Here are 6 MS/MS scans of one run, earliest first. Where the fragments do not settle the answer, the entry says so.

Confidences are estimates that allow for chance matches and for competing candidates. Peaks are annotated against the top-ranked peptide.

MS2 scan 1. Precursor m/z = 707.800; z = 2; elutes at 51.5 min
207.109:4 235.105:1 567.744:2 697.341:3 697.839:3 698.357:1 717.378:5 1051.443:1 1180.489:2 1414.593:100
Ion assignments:
1051.443: y8
1180.489: y9
235.105: b2
567.744: b9²⁺
207.109: a2
1414.593: parent
Match: SFEDKFHNEFD
Confidence: 0.90
Also possible: n/a

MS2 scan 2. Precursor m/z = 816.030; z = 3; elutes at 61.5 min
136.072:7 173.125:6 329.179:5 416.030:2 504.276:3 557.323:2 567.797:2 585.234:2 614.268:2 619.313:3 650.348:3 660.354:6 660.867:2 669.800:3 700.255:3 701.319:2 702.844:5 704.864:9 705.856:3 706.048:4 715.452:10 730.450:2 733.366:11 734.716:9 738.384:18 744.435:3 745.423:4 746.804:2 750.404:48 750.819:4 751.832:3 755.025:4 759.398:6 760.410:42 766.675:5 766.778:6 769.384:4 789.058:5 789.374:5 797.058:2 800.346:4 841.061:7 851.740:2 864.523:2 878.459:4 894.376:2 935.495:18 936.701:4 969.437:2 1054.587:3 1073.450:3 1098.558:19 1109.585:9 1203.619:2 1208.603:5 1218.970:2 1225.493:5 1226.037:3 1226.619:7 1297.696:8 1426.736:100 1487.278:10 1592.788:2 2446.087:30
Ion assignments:
585.234: y4
700.255: y5
894.376: y15²⁺
173.125: a2
2446.087: parent
Match: SISGSNIGGIEETQEMLDYC(+57.02)DK
Confidence: 0.60
Also possible: n/a

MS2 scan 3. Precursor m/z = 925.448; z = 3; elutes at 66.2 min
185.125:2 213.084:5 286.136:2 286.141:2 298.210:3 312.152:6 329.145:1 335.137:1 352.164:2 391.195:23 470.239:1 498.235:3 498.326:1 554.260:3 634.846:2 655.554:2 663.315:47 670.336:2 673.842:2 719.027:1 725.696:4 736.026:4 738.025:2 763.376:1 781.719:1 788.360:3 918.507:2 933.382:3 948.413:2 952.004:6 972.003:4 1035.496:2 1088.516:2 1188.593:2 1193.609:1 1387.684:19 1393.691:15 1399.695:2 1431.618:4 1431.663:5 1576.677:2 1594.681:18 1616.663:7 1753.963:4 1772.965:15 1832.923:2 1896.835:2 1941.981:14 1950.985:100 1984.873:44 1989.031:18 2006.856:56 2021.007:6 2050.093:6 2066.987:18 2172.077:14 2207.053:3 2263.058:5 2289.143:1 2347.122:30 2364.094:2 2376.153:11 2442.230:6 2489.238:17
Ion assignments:
1088.516: y19²⁺
2263.058: y20
2376.153: y21
1188.593: y21²⁺
2489.238: y22
286.141: b3
2066.987: b19
1387.684: parent²⁺
Match: DGIILSNAGHFNNEIDLDKLETMSK
Confidence: 0.60
Also possible: n/a

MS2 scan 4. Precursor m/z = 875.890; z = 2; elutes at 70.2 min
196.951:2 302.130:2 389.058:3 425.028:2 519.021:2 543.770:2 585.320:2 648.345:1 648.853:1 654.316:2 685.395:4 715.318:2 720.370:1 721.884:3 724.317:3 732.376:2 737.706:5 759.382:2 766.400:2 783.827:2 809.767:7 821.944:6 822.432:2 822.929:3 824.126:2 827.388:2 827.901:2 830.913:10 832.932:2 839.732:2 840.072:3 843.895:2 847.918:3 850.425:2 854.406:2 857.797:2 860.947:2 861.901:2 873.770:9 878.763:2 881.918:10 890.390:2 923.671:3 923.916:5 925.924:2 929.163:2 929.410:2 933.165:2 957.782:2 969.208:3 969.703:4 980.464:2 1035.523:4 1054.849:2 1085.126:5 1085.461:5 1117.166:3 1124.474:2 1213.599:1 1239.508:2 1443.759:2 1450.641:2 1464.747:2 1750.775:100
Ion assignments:
715.318: y6
1124.474: y9
1239.508: y10
302.130: b3
724.317: b7-H2O
Match: SVDPIDDFFTYSC(+57.02)GK
Confidence: 0.90
Also possible: n/a

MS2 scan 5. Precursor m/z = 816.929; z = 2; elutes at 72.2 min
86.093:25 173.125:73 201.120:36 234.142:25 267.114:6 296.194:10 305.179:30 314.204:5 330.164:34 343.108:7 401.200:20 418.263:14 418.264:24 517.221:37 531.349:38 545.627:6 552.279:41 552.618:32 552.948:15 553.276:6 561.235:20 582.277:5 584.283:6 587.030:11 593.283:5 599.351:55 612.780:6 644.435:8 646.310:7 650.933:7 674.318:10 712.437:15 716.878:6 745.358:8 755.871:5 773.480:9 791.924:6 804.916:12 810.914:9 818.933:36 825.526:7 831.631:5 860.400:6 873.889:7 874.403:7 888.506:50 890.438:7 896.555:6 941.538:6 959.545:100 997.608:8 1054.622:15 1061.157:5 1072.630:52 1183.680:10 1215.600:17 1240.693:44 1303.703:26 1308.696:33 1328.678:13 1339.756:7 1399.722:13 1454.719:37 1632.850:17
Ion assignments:
234.142: y2
305.179: y3
418.264: y4
531.349: y5
644.435: y6
773.480: y7
888.506: y8
959.545: y9
1072.630: y10
1303.703: y12
716.878: y13²⁺
201.120: b2
330.164: b3
401.200: b4
561.235: b5
674.318: b6
745.358: b7
1215.600: b11
1328.678: b12
1399.722: b13
941.538: y9-H2O
1054.622: y10-H2O
173.125: a2
1632.850: parent
Match: SIEAC(+57.02)LADEIILASK
Confidence: 0.99
Also possible: n/a

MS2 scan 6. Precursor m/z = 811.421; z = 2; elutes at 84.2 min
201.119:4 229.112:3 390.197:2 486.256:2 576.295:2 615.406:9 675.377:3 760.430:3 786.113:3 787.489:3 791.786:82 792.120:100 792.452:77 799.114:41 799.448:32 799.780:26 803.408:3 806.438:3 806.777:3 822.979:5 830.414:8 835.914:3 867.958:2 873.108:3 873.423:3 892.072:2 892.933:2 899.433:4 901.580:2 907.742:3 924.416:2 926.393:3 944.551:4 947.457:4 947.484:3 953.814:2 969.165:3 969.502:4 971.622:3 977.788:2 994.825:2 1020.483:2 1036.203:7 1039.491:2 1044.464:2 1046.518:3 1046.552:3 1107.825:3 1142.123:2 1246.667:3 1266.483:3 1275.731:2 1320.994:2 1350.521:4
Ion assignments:
390.197: y3
947.457: y8
1046.552: y9
1246.667: y11
576.295: b5
675.377: b6
1020.483: b9
201.119: a2
Match: DLFSLVEESIVENK
Confidence: 0.90
Also possible: n/a

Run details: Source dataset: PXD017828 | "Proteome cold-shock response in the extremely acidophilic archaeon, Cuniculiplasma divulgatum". Biological source: Cuniculiplasma divulgatum. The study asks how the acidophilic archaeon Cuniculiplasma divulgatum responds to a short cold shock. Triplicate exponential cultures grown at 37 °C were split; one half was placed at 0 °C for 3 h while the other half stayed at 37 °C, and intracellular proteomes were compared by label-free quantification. Cells bead-beaten in ammonium bicarbonate with protease inhibitors; RapiGest denaturation, DTT/iodoacetamide, overnight trypsin digestion; glycophosphorylase B standard spiked; nanoACQUITY UPLC with SYNAPT G2-Si label-free quantification. Sample details: strain: S5 (JCM 30642T); material: cells; medium: modified DSMZ medium 88. Cleaved with trypsin.